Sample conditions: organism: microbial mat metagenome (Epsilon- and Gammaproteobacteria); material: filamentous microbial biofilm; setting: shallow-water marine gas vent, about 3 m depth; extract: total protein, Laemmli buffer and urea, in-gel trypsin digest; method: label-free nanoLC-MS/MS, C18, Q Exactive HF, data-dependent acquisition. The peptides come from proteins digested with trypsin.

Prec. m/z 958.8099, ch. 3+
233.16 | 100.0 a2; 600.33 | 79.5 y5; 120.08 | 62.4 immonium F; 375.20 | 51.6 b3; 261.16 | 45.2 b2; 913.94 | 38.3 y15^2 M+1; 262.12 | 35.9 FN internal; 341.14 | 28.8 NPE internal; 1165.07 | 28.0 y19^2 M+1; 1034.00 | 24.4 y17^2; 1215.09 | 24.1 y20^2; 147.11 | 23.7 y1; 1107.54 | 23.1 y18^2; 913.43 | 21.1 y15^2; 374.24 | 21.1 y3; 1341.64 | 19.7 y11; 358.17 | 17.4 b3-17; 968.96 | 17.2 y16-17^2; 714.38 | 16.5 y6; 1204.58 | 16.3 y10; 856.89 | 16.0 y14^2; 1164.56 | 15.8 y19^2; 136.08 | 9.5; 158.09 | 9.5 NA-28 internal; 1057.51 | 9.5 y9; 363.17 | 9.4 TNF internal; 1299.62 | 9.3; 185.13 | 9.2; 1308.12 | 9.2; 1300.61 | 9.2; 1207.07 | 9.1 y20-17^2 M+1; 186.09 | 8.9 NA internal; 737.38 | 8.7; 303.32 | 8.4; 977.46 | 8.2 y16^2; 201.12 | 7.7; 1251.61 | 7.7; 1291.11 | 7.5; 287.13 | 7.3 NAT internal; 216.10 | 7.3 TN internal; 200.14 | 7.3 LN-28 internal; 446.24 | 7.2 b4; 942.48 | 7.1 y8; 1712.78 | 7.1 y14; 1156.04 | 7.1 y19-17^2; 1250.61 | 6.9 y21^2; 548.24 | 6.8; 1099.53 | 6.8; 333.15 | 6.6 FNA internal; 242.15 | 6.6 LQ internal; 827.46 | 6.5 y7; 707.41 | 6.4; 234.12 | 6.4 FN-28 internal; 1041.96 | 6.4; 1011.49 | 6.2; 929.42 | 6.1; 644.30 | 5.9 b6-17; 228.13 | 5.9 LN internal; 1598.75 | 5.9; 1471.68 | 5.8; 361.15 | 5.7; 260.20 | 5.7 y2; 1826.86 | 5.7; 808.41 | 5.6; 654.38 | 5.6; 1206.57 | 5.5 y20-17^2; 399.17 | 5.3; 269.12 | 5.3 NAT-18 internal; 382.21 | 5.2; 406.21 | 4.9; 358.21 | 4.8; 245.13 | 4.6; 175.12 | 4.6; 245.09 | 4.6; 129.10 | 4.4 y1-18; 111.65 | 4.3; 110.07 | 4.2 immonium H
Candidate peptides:
1) LFNATNFLQLNQEHFDDLNPENIK 0.99
Mods: none
Chemical formula: C129H192N34O41
Calculated mass: 2873.3984 Da
Mass error: +3.3 ppm
Backbone bonds with an ion: 19 of 23
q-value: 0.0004
Neutral mass: 2873.408 Da
Order taken from the database: L1-F2, N11-E13, P20-E21